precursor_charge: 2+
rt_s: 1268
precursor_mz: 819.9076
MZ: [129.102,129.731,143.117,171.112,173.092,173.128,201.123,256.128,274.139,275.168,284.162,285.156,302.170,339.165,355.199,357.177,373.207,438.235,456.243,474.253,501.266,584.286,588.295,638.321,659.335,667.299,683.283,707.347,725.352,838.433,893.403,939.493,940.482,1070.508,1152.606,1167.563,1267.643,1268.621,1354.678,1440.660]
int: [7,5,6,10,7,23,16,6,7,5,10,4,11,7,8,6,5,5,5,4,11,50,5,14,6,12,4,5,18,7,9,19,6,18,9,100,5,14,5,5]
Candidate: VANSDGGVTLSPEQHK
Reliability: high
PTMs: none; Molecular formula: C68H111N21O26; Calculated mass: 1637.8009 Da; Error: -0.2 ppm; Share of listed intensity explained: 27%; Cleavages seen: 8 of 15; Order not shown by the fragments: V1-A2, G6-V8, P12-K16
Peaks accounted for:
939.493 y8
725.352 y6
638.321 y5
302.170 internal TLS
171.112 b2
284.162 internal TLS-H2O
1152.606 y11
838.433 y7
129.102 y1-H2O
143.117 a2
1267.643 y12
707.347 y6-H2O
1354.678 y13
285.156 b3

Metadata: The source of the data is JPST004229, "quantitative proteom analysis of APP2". Sampled organism(s): Arabidopsis thaliana. The study examines how Rubisco large subunit (RbcL) in Arabidopsis is processed at its N-terminus by chloroplast aminopeptidases (MetAP1C, AMPP2) and the acetyltransferase GNAT7. It asks how disrupting this pathway affects Rubisco assembly, stimulation and stability. This dataset is a quantitative proteome analysis related to AMPP2. The peptides result from digestion with trypsin. Instrument: Orbitrap Exploris 480, HCD.